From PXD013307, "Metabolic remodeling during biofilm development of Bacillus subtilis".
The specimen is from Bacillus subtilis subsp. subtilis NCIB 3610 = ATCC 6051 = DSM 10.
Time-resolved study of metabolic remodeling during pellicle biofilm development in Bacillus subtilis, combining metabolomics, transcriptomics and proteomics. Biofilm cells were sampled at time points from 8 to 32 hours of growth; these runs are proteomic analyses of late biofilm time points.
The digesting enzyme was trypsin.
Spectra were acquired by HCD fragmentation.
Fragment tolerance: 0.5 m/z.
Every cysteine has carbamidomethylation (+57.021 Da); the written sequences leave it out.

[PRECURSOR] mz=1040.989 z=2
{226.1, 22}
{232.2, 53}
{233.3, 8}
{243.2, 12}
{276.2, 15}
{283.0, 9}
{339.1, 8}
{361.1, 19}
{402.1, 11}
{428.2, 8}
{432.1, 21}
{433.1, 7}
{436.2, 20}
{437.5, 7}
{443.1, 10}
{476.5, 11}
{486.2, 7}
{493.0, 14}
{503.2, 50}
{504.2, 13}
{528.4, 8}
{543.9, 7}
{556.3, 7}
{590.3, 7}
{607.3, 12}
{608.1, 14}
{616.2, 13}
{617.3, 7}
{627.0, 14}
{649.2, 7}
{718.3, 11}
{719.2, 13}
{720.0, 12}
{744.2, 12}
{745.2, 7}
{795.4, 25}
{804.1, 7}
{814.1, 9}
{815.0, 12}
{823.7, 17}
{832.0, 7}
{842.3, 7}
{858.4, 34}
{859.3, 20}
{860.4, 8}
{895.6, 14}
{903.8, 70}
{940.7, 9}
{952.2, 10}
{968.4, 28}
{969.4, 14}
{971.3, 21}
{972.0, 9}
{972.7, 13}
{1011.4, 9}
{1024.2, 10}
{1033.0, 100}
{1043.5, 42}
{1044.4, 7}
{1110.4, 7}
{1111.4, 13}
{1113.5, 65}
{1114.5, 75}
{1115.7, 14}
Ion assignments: 232.2 -> y2, 361.1 -> y3, 432.1 -> y4, 503.2 -> y5, 616.2 -> y6, 744.2 -> y7, 858.4 -> y8, 1113.5 -> y11, 903.8 -> y17 2+, 493.0 -> b4, 718.3 -> b6, 968.4 -> b8, 1110.4 -> b10, 1011.4 -> a9, 433.1 -> y4 13C, 504.2 -> y5 13C, 617.3 -> y6 13C, 745.2 -> y7 13C, 859.3 -> y8 13C, 969.4 -> b8 13C
Ranking: {"CDCGPQLHAALNQIAAEGR": "firm, 99%"}
Calculated monoisotopic mass: 2079.9578 Da; Share of listed intensity explained: 41%; Organism: Bacillus subtilis; Measured neutral mass: 2079.963 Da